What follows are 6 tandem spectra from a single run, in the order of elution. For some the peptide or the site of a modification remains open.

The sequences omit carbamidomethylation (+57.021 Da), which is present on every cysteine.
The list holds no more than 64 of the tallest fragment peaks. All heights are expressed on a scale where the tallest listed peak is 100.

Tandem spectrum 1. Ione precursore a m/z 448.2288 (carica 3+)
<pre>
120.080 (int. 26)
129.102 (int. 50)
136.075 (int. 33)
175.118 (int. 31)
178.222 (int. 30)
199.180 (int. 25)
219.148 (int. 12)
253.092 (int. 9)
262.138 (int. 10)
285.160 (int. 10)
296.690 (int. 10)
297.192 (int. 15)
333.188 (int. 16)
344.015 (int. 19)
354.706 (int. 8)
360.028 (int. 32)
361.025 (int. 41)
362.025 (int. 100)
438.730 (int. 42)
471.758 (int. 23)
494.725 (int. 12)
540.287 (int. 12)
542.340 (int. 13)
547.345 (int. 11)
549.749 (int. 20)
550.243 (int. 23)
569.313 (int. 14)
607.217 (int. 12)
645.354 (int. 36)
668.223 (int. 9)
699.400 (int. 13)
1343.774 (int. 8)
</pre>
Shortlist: {"LIQCCVHVGTR": "leaning"}
Marked peaks: 175.12 is y1, 199.18 is a2, 285.16 is y5^2+, 333.19 is y3, 494.73 is y8^2+, 549.75 is y9-18^2+, 550.24 is y9-17^2+, 569.31 is y5

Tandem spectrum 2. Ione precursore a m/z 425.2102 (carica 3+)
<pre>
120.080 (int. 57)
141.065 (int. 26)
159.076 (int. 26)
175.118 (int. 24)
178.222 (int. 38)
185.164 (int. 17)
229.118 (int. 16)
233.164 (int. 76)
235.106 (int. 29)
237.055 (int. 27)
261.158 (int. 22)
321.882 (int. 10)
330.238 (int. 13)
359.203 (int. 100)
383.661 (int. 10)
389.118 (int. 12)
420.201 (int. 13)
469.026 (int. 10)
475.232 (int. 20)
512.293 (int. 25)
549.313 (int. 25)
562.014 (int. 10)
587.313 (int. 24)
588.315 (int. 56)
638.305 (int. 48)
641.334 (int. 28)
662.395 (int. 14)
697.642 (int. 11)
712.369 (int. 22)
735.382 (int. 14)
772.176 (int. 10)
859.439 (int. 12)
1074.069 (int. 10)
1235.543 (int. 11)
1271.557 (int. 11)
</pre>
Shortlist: {"GELDFAESLHR": "fairly confident"}
Marked peaks: 120.08 is immonium F, 159.08 is a2, 175.12 is y1, 512.29 is y4, 641.33 is y5, 712.37 is y6, 859.44 is y7

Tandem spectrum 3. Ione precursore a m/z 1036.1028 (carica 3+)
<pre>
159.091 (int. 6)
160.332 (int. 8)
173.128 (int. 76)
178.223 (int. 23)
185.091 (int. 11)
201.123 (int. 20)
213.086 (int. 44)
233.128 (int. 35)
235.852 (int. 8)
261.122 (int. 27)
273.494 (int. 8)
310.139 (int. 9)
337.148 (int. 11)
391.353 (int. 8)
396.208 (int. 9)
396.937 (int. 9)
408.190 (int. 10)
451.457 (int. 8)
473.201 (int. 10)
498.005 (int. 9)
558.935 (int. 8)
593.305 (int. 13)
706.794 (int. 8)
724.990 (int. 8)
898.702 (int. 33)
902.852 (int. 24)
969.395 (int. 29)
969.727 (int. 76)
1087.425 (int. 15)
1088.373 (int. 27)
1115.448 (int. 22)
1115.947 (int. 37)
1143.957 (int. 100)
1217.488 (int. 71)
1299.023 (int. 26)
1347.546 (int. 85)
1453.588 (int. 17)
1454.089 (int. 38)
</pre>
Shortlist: {"TVPDPYFGGVGPDRTGCIECGSCMTGCR": "fairly confident"}
Marked peaks: 173.13 is a2, 185.09 is internal PD-28, 201.12 is b2, 213.09 is internal PD, 233.13 is internal PY-28, 261.12 is internal PY, 310.14 is internal PDP, 408.19 is internal PYF, 473.20 is internal PDPY, 902.85 is y15^2+, 969.40 is y26^3+, 969.73 is y26^3+ iso1, 1088.37 is y9, 1115.45 is y20^2+, 1115.95 is y20^2+ iso1, 1143.96 is y21^2+, 1217.49 is y22^2+, 1299.02 is y23^2+, 1347.55 is y24^2+, 1453.59 is y26^2+, 1454.09 is y26^2+ iso1

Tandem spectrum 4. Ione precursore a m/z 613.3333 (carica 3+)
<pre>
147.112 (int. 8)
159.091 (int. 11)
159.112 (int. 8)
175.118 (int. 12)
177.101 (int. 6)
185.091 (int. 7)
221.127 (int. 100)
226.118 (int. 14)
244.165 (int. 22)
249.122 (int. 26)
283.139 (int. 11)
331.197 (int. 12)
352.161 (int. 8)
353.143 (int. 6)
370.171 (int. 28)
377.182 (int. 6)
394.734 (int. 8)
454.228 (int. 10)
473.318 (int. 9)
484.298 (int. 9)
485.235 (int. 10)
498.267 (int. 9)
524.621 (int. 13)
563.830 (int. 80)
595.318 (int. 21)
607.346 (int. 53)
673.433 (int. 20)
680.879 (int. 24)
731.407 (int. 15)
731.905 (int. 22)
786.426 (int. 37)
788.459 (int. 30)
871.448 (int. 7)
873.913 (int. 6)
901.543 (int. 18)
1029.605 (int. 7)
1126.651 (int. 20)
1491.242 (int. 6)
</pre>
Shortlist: not identified

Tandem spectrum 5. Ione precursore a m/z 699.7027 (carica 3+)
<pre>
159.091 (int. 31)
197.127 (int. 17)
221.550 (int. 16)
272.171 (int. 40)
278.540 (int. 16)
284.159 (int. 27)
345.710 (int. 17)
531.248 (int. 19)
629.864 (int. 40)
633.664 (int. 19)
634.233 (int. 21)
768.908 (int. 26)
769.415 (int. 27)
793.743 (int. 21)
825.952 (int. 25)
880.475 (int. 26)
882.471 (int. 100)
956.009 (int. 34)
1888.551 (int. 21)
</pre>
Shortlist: {"WFNLYDEATRVPFVIAR": "fairly confident"}
Marked peaks: 159.09 is immonium W, 197.13 is internal VP, 629.86 is y11^2+, 768.91 is y13^2+, 769.42 is y13^2+ iso1, 882.47 is y15^2+, 956.01 is y16^2+

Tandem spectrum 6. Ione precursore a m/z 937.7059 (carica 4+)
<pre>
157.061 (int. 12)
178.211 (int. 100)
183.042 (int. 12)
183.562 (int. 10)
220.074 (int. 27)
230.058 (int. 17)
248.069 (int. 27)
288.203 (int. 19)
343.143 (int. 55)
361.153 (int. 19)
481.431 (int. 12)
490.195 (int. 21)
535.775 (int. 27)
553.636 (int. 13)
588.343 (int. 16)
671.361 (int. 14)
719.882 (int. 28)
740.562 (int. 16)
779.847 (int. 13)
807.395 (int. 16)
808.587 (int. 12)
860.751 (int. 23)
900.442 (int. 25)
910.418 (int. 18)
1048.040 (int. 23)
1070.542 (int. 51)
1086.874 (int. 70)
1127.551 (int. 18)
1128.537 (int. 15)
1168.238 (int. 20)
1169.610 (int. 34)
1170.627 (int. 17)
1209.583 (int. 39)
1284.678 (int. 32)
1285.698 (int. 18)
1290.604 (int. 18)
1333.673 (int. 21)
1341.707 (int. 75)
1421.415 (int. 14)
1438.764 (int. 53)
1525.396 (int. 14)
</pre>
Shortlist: {"CSIEPEVDLSGHWIDGDLFHVGPITVGNDATIGAR": "tentative"}
Marked peaks: 220.07 is a2, 230.06 is b2-18, 248.07 is b2, 343.14 is b3-18, 361.15 is b3, 490.20 is b4, 588.34 is y6, 671.36 is y14^2+, 1086.87 is y31^3+, 1284.68 is y13, 1341.71 is y14

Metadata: The sample derives from Mycolicibacterium smegmatis. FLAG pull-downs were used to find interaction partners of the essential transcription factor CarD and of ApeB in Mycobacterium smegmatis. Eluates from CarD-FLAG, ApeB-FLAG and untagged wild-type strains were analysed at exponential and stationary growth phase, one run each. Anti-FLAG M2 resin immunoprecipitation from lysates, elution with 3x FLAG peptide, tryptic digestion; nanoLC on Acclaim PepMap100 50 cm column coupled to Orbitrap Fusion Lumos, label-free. Sample conditions: material: cells; genotype: ApeB-FLAG; treatment: anhydrotetracycline induction; dose: 10 ng/mL anhydrotetracycline; time: stationary phase (24 h); medium: Middlebrook 7H9 with 0.2% glycerol and 0.05% Tween 80; extract: anti-FLAG immunoprecipitation eluate. The proteins underwent trypsin digestion. Instrument used: Orbitrap Fusion Lumos. Fragmentation used: HCD.